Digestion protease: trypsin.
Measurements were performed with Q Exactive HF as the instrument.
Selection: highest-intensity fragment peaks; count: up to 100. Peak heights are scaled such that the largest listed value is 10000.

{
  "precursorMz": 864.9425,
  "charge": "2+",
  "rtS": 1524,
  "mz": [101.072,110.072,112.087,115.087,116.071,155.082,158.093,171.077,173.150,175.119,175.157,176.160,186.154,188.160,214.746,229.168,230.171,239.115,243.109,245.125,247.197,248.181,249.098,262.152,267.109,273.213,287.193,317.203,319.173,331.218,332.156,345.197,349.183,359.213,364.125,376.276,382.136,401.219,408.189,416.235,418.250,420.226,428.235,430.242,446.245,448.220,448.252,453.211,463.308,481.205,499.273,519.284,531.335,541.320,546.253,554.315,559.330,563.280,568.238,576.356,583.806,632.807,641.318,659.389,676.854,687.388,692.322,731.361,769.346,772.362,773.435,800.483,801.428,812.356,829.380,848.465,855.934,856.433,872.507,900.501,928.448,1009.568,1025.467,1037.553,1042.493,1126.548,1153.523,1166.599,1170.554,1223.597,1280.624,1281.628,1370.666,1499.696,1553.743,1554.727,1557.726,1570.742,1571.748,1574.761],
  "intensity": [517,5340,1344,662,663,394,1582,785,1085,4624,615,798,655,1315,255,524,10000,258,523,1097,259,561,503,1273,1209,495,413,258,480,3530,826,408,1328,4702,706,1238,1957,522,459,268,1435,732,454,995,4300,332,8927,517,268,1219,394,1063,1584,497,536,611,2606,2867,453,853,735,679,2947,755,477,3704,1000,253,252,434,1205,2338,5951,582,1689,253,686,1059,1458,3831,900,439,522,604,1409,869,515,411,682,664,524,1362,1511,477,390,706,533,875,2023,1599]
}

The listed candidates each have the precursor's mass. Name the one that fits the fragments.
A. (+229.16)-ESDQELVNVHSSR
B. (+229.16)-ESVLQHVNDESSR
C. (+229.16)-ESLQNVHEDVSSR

Candidate C. Matched b and y ions by option: 6 for A, 6 for B and 23 for C.

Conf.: 99%
Matched peaks: Imm-Q = 101.072 | Imm-H = 110.072 | Imm-R-NH3 = 112.087 | y1-NH3 = 158.093 | y1 = 175.119 | tag ion = 230.171 | internal HE-CO = 239.115 | internal QN = 243.109 | y2-NH3 = 245.125 | internal HE-H2O = 249.098 | y2 = 262.152 | internal HE = 267.109 | a1 = 331.218 | y3-NH3 = 332.156 | y3 = 349.183 | b1 = 359.213 | internal HED-H2O = 364.125 | internal HED = 382.136 | a2 = 418.250 | b2-H2O = 428.235 | y4-H2O = 430.242 | b2 = 446.245 | y4 = 448.252 | internal VHED = 481.205 | b7(2+) = 519.284 | a3 = 531.335 | b3-H2O = 541.320 | y5-NH3 = 546.253 | b3 = 559.330 | y5 = 563.280 | b8(2+) = 583.806 | b9-NH3(2+) = 632.807 | b9(2+) = 641.318 | a4 = 659.389 | b4 = 687.388 | y6 = 692.322 | a5 = 773.435 | b5 = 801.428 | y7-NH3 = 812.356 | y7 = 829.380 | precursor-H2O(2+) = 855.934 | precursor-NH3(2+) = 856.433 | a6 = 872.507 | b6 = 900.501 | y8 = 928.448 | a7 = 1009.568 | y9-NH3 = 1025.467 | b7 = 1037.553 | y9 = 1042.493 | y10-NH3 = 1153.523 | b8 = 1166.599 | y10 = 1170.554 | b9 = 1281.628 | y12 = 1370.666